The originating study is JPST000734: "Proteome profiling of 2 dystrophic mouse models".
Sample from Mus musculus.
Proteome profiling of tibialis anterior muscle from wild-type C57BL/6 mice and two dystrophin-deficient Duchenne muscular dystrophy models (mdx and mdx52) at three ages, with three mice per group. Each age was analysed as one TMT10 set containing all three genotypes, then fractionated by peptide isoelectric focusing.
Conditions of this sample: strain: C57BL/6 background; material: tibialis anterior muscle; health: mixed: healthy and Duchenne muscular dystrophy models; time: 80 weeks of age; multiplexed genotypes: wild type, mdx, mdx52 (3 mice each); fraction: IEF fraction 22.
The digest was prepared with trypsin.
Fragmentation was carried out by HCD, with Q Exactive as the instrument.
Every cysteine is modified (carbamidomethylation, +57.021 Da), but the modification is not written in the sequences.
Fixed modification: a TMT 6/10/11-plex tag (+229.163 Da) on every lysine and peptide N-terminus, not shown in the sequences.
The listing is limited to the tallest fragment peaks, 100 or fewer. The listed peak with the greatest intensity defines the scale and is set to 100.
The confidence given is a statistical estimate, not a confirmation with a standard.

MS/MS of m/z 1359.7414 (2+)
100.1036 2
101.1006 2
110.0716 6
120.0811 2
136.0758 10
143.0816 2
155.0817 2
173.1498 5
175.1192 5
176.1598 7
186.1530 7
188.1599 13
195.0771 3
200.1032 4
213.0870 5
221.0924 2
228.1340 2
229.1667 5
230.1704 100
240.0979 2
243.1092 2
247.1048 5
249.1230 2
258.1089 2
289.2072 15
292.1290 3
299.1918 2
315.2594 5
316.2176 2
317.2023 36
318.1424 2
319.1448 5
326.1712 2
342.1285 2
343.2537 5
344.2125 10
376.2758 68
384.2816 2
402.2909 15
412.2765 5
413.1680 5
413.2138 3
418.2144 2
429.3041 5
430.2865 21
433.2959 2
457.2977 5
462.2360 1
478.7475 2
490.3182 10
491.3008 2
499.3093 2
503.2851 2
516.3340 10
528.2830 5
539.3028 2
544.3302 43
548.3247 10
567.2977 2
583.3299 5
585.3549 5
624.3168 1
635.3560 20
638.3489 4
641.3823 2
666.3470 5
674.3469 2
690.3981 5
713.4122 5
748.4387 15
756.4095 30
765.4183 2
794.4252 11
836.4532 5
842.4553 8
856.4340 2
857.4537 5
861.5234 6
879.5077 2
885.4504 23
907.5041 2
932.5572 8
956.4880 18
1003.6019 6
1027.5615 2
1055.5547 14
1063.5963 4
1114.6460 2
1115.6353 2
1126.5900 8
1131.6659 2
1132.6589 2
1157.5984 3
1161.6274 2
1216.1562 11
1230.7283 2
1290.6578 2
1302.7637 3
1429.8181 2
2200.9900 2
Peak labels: 230.1704 is whole tag | 376.2758 is y1 | 544.3302 is b3 | 317.2023 is b1 | 756.4095 is b5 | 885.4504 is b6 | 430.2865 is b2 | 635.3560 is y4 | 956.4880 is b7 | 289.2072 is a1 | 402.2909 is a2 | 748.4387 is y5 | 1055.5547 is b8 | 548.3247 is y3 | 516.3340 is a3 | 136.0758 is Y immonium | 932.5572 is y7 | 1126.5900 is b9 | 1003.6019 is y8 | 861.5234 is y6 | 413.1680 is int(PDEA) | 213.0870 is int(PD) | 412.2765 is b2-H2O | 857.4537 is a6 | 200.1032 is int(QA) | 292.1290 is int(AYG) | 1429.8181 is y13 | 228.1340 is int(IN) | 143.0816 is int(AA) | 641.3823 is b4 | 342.1285 is int(PDE) | 221.0924 is int(YG) | 491.3008 is y2 | 1027.5615 is a8 | 1230.7283 is y10 | 1131.6659 is y9
Likeliest peptide: SINPDEAVAYGAAVQAAILSGDK, 99%
Chemical formula: C114[13C]8H198N28[15N]2O39; Calculated mass: 2717.4642 Da; Precursor error: +1.5 ppm; Intensity explained: 68%; From protein: Heat shock cognate 71 kDa protein (Hspa8, P63017); Position in protein: 362-384; Organism: Mus musculus